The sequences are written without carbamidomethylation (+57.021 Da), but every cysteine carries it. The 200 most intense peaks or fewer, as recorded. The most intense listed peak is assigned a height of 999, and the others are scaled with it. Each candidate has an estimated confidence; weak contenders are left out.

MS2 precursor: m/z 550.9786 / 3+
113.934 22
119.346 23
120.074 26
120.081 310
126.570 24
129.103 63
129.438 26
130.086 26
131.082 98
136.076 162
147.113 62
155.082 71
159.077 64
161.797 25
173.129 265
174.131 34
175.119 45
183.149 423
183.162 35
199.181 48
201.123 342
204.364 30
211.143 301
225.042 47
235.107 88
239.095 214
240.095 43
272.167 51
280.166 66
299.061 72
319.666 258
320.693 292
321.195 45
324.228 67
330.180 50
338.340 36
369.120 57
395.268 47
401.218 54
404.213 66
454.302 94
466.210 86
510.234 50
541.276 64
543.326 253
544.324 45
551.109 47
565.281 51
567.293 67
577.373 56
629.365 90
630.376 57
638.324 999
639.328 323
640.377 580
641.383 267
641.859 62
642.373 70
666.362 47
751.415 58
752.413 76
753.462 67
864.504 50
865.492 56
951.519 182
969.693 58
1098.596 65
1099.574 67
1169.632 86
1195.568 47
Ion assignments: 120.081 imm(F), 129.103 y1-H2O, 130.086 y1-NH3, 131.082 a2, 147.113 y1, 159.077 b2, 319.666 y5^2, 324.228 PLI internal, 395.268 PLIA internal, 404.213 y3, 541.276 y4, 629.365 PLIAFS internal, 638.324 y5, 639.328 y5 M+1, 641.859 y11^2, 751.415 y6, 864.504 y7, 951.519 y8, 1098.596 y9, 1169.632 y10
Interpretation: GTPLIAFSLLPHEQK [firm, 99%]
Modifications: none; Chemical formula: C77H123N19O21; Calculated monoisotopic mass: 1649.9141 Da; Protein's organism: Homo sapiens

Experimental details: Species sampled: Homo sapiens. Conditions of this sample: run type: fraction series; strain: Hep3B; material: cells; health: hepatocellular carcinoma; method: Q Exactive, data-dependent LC-MS/MS; fraction: fraction 18. Fragmentation by HCD.